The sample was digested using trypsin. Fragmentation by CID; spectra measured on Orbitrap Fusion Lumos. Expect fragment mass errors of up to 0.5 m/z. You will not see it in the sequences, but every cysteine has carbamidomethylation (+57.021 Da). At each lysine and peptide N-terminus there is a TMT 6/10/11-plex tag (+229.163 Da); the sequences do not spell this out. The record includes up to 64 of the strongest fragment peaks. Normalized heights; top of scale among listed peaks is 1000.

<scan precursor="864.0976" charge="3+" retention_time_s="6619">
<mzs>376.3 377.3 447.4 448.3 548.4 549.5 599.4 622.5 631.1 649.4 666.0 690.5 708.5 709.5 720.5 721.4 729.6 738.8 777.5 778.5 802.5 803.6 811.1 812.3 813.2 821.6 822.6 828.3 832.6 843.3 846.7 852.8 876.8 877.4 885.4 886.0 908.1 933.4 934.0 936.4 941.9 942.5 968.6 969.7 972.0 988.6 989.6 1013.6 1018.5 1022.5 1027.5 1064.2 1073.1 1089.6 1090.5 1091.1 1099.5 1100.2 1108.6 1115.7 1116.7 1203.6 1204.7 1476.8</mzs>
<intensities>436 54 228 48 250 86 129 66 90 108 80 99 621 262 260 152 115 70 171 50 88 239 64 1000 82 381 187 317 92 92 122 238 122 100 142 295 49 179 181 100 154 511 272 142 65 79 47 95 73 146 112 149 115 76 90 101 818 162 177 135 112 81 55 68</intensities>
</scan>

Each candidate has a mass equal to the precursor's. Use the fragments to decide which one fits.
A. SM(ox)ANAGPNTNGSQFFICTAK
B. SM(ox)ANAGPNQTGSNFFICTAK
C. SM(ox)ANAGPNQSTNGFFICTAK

Answer: A (SM(ox)ANAGPNTNGSQFFICTAK).

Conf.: 0.99
Assignments:
| m/z | ion |
|---|---|
| 376.3 | y1 +K |
| 447.4 | y2 +A |
| 548.4 | y3 +T |
| 708.5 | y4 +C |
| 821.6 | y5 +I |
| 968.6 | y6 +F |
| 1115.7 | y7 +F |
| 936.4 | y15 2+ |
| 1064.2 | y18 2+ +ANA |
| 649.4 | b4 |
| 720.5 | b5 +A |
| 777.5 | b6 +G |
| 988.6 | b8 +PN |
| 1089.6 | b9 +T |
| 1203.6 | b10 +N |
| 631.1 | b11 2+ +G |
| 812.3 | b14 2+ +SQF |
| 885.4 | b15 2+ +F |
| 690.5 | y4-H2O |
| 729.6 | b13-H2O 2+ |
| 1099.5 | b19-H2O 2+ |
| 377.3 | y1 13C |
| 448.3 | y2 13C |
| 549.5 | y3 13C |
| 709.5 | y4 13C |
| 721.4 | b5 13C |
| 778.5 | b6 13C |
| 822.6 | y5 13C |
| 969.7 | y6 13C |
| 989.6 | b8 13C |
| 1116.7 | y7 13C |
| 1204.7 | b10 13C |